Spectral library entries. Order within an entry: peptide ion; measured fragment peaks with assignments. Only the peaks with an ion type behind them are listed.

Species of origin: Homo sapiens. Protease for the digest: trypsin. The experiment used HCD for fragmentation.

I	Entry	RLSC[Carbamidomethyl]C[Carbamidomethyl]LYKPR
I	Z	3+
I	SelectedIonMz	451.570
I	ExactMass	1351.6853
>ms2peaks
563.331 <100.0> [y4]
136.076 <51.5> [imm. Y]
272.172 <49.4> [y2]
175.119 <35.1> [y1]
677.287 <34.9> [b5]
133.043 <33.5> [imm. C(cam)]
400.267 <32.4> [y3]
517.257 <30.8> [b4]
676.422 <18.0> [y5]
357.224 <17.2> [b3]
255.145 <12.3> [y2-NH3]
790.374 <12.1> [b6]
649.293 <9.8> [a5]
762.377 <9.8> [a6]
489.264 <6.1> [a4]
836.452 <6.1> [y6]
270.193 <5.4> [b2]
Assignment confidence: firm

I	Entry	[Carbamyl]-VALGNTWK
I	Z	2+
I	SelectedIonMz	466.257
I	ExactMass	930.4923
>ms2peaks
115.087 <100.0> [a1]
143.082 <88.7> [b1]
605.306 <64.7> [y5]
214.119 <62.2> [b2]
789.428 <57.4> [y7]
718.389 <48.1> [y6]
333.192 <36.8> [y2]
129.103 <28.8> [y1-H2O]
147.113 <20.4> [y1]
171.114 <20.4> [internal LG]
143.118 <19.8> [internal LG-CO]
159.092 <11.3> [imm. W]
434.240 <11.0> [y3]
294.150 <10.8> [y5-H2O^2]
130.087 <9.9> [y1-NH3]
273.120 <9.5> [internal GNT]
316.165 <6.9> [y2-NH3]
548.284 <3.8> [y4]
Assignment confidence: firm

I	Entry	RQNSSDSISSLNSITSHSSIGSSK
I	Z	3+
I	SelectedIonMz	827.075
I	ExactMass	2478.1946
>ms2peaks
990.486 <100.0> [y10]
889.432 <58.1> [y9]
129.103 <48.4> [y1-H2O]
110.072 <46.6> [imm. H]
888.424 <45.8> [b8]
147.113 <45.7> [y1]
665.348 <39.3> [y7]
1062.479 <37.9> [b10]
775.331 <36.9> [b7]
378.200 <36.9> [y4]
688.300 <34.4> [b6]
1190.612 <19.7> [y12]
1044.468 <18.3> [b10-H2O]
1376.654 <17.2> [b13]
130.087 <15.2> [y1-NH3]
173.129 <14.8> [internal SI-CO]
578.319 <14.1> [y6]
757.328 <13.7> [b7-H2O]
201.123 <13.6> [internal SI]
Assignment confidence: firm